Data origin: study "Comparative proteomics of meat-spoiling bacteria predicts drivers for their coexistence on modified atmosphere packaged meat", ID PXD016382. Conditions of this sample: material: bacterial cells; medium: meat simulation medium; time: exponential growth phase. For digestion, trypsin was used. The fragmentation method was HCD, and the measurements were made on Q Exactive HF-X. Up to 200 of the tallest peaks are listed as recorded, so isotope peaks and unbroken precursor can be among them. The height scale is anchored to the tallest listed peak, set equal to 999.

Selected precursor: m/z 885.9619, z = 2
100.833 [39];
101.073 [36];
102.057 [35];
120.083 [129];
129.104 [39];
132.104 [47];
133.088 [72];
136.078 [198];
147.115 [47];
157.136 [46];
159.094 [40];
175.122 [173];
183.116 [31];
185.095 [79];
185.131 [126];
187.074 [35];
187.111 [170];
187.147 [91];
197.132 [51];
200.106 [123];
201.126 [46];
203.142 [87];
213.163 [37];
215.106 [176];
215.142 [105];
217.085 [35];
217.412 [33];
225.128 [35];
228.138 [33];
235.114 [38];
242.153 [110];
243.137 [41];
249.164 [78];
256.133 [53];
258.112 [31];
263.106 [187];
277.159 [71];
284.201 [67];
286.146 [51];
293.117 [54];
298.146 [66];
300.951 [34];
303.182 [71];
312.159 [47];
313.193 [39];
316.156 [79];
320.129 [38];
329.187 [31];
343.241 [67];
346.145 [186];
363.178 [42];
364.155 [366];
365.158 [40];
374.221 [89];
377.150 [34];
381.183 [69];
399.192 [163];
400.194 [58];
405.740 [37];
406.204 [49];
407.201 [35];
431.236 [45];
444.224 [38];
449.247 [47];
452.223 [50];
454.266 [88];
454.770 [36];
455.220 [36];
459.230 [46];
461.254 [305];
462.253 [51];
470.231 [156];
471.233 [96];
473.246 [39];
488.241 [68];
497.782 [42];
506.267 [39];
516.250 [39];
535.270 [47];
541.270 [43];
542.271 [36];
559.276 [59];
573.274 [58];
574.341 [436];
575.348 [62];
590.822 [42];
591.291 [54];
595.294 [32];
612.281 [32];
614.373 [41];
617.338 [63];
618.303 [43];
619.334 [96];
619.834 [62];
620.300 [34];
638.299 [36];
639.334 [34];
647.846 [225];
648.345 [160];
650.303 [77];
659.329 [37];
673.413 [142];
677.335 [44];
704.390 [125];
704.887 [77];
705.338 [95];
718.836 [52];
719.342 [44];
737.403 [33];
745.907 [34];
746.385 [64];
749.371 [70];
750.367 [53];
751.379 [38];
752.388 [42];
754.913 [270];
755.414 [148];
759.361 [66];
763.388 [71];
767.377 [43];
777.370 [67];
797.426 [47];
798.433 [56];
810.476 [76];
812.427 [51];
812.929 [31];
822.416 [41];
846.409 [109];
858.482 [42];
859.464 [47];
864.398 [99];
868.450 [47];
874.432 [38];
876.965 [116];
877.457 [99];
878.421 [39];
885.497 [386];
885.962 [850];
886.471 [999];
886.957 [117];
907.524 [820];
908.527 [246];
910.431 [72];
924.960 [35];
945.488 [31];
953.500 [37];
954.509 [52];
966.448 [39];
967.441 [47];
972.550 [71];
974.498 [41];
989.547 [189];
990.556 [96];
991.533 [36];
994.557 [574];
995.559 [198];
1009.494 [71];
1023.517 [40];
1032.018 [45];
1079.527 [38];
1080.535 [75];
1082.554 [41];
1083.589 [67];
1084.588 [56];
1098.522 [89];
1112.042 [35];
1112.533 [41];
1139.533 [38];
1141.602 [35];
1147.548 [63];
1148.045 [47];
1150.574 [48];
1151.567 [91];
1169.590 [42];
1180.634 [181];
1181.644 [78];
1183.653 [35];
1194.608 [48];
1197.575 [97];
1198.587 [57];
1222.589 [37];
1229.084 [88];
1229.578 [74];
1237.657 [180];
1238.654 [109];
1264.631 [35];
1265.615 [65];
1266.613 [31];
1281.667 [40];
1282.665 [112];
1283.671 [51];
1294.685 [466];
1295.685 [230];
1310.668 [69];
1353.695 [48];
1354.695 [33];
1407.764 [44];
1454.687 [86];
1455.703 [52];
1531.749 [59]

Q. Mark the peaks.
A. 175.122 y1, 303.182 y2, 374.221 y3, 461.254 y4, 574.341 y5, 673.413 y6, 810.476 y7, 907.524 y8, 454.266 y8²⁺, 994.557 y9, 497.782 y9²⁺, 1180.634 y10, 590.822 y10²⁺, 1237.657 y11, 619.334 y11²⁺, 1294.685 y12, 647.846 y12²⁺, 1407.764 y13, 704.390 y13²⁺, 754.913 y14²⁺, 812.427 y15²⁺, 263.106 b2, 364.155 b3, 591.291 b6, 777.370 b7, 864.398 b8, 1098.522 b10, 1197.575 b11, 1310.668 b12, 444.224 y4-NH3, 639.334 y12-NH3²⁺, 745.907 y14-H2O²⁺, 346.145 b3-H2O, 459.230 b4-H2O, 516.250 b5-H2O, 573.274 b6-H2O, 759.361 b7-H2O, 235.114 a2, 749.371 a7, 1169.590 a11, 876.965 p-H2O²⁺, 885.962 p²⁺, 183.116 int. LS-H2O, 185.095 int. SP, 187.147 int. TL-CO, 197.132 int. TL-H2O, 200.106 int. AQ, 201.126 int. LS, 213.163 int. VL, 215.142 int. TL, 217.085 int. DT, 228.138 int. LGG, 329.187 int. TLGG, 101.073 immonium Q, 120.083 immonium F, 159.094 immonium W, 365.158 b3 iso1, 454.770 y8²⁺ iso1, 462.253 y4 iso1, 575.348 y5 iso1, 619.834 y11²⁺ iso1, 648.345 y12²⁺ iso1, 704.887 y13²⁺ iso1, 750.367 a7 iso1, 755.414 y14²⁺ iso1, 812.929 y15²⁺ iso1, 886.471 p²⁺ iso1, 908.527 y8 iso1, 995.559 y9 iso1, 1181.644 y10 iso1, 1198.587 b11 iso1, 1238.654 y11 iso1, 1295.685 y12 iso1

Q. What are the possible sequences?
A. FDTLGGWSPHVLSAQR (confidence 99%)